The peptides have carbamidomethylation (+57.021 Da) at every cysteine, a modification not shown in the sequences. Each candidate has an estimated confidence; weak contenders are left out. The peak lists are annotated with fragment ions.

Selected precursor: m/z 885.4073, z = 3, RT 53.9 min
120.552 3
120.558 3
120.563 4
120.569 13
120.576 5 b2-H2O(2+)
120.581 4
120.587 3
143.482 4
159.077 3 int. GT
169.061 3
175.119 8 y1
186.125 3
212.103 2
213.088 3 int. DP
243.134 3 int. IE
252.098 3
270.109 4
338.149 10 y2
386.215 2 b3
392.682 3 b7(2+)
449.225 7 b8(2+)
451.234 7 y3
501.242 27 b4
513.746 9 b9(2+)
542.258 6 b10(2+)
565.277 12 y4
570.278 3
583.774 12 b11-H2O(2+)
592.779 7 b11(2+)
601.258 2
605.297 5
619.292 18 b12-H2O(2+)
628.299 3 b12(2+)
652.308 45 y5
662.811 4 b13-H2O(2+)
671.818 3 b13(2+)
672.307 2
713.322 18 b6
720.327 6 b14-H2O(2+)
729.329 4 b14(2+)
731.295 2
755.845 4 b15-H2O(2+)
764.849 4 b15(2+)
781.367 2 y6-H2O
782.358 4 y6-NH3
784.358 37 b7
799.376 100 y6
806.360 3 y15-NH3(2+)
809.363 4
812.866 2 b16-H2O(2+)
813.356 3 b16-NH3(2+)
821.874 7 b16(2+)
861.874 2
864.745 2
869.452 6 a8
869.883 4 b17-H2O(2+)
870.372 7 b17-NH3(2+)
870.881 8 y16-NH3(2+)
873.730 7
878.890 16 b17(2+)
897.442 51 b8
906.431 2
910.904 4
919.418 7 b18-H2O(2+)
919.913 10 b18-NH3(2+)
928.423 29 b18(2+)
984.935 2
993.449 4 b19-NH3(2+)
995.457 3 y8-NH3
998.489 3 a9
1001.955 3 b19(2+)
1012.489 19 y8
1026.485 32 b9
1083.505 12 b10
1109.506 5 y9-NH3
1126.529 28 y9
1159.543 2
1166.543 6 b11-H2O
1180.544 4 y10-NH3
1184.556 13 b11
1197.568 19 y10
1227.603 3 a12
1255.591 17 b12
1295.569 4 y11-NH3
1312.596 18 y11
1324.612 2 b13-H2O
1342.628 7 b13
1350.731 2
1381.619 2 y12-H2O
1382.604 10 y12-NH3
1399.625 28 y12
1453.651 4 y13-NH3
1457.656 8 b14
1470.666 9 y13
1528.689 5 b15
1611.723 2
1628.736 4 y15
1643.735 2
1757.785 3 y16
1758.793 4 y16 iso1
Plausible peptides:
#1 RTQDPDAIEGTASDANNVFSNLM[Dioxidation]R (high, 90%)
Modifications: dioxidation on M23; Chemical formula: C107H172N34O43S; Monoisotopic mass: 2653.2038 Da; Mass error: -1.4 ppm; Share of listed intensity explained: 89%; Backbone bonds with an ion: 20 of 23; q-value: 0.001; Protein match: Condensin complex subunit dpy-26 (dpy-26, G5EGE9); Organism: Caenorhabditis elegans; Order not shown by the fragments: R1-Q3, P5-D6

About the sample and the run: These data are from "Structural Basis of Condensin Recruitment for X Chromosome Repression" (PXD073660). Sample from Caenorhabditis elegans. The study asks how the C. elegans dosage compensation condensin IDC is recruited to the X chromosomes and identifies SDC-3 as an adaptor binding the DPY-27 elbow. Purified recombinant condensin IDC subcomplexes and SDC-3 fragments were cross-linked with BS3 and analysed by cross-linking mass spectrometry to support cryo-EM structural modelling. Experimental condition: treatment: BS3 cross-linking; dose: 0.5 mM BS3; extract: in-gel trypsin digest of cross-linked bands. Enzyme: trypsin. What were the spectra measured on? Orbitrap Ascend.